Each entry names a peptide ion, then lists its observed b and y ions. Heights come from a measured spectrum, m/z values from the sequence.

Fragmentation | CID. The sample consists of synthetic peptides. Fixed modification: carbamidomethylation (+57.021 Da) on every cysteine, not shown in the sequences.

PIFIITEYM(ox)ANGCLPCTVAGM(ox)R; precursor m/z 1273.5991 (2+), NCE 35
379.176 2 y3
450.213 8 y4
471.297 4 b4
549.281 1 y5
584.381 5 b5
650.329 4 y6
685.428 3 b6
785.336 1 y14^2
810.360 3 y7
814.471 5 b7
907.412 100 y8
931.389 3 y16^2
977.534 11 b8
1020.497 19 y9
1038.454 2 y18^2
1094.997 5 y19^2
1124.570 16 b9
1168.531 3 y20^2
1180.527 15 y10
1195.607 19 b10
1225.073 15 y21^2
1237.549 33 y11
1309.650 5 b11
1351.592 9 y12
1366.671 5 b12
1422.629 8 y13
1526.702 7 b13
1569.664 8 y14
1639.786 16 b14
1732.727 7 y15
1736.839 2 b15
1861.770 2 y16
1896.869 2 b16
1962.818 3 y17

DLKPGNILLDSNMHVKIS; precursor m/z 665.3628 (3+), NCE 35
219.134 2 y2
229.118 1 b2
292.182 2 y5^2
313.169 2 b6^2
347.229 7 y3
357.213 4 b3
369.711 2 b7^2
426.253 3 b8^2
446.297 4 y4
454.266 1 b4
458.239 7 y8^2
482.795 2 b9^2
511.287 2 b5
540.308 2 b10^2
572.295 3 y10^2
583.356 31 y5
625.330 5 b6
628.837 5 y11^2
640.846 7 b12^2
706.366 3 b13^2
714.397 2 y6
738.414 16 b7
742.401 2 y13^2
770.911 7 y14^2
774.896 17 b14^2
819.438 100 y15^2
824.430 34 b15^2
828.440 3 y7
851.499 10 b8
883.485 8 y16^2
888.477 32 b16^2
915.472 4 y8
945.019 3 b17^2
964.583 2 b9
1030.499 7 y9
1079.609 4 b10
1143.583 6 y10
1256.667 1 y11

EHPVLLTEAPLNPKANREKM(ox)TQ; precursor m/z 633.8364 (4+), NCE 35
267.109 9 b2
395.159 3 y3
444.894 3 y11^3
460.248 3 b8^2
495.766 4 b9^2
514.940 34 y13^3
538.619 22 y14^3
575.649 3 b16^3
576.314 7 b5
581.633 5 y15^3
609.817 9 y10^2
615.316 20 y16^3
653.011 11 y17^3
666.838 5 y11^2
689.398 8 b6
690.705 8 y18^3
723.380 5 y12^2
756.079 53 y20^3
762.407 1 b20^3
771.906 100 y13^2
790.446 3 b7
796.090 3 b21^3
807.425 30 y14^2
808.398 7 y6
862.970 3 b16^2
871.946 22 y15^2
919.488 5 b8
922.441 24 y7
979.012 8 y17^2
990.525 4 b9
1035.554 11 y18^2

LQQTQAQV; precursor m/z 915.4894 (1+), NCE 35
317.182 2 y3
370.208 8 b3
445.241 8 y4
471.256 7 b4
546.288 16 y5
599.315 40 b5
670.352 83 b6
674.347 27 y6
798.410 100 b7